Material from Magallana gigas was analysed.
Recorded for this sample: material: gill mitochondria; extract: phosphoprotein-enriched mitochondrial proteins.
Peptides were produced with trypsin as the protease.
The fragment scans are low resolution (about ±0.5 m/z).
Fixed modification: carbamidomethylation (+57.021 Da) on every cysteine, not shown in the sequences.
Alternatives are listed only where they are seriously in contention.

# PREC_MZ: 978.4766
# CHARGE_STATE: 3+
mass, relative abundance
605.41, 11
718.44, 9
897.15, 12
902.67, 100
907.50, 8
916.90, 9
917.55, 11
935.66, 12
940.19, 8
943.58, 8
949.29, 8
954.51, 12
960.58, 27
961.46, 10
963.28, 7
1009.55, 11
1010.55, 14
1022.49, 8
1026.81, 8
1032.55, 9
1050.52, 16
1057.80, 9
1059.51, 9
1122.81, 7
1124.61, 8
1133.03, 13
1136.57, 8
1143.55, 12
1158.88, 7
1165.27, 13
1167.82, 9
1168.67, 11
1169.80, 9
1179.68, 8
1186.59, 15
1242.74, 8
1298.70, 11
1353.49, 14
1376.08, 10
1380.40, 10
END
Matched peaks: y9 1122.81, y10 2+ +S 605.41, y19 2+ 1059.51, y20 2+ +F 1133.03, y25 2+ 1353.49, b19 2+ 963.28, b26 2+ 1380.40, y16 2+ or y25 3+ 902.67, y8 or y18 2+ 1009.55
ID: LDPSDAAFVDVIHTDGASLWEMAFGIR
P(correct): 90%
Alternative assignments: none
Modified residues: none | Molecular formula: C132H197N33O41S | Backbone bonds with an ion: 7 of 26 | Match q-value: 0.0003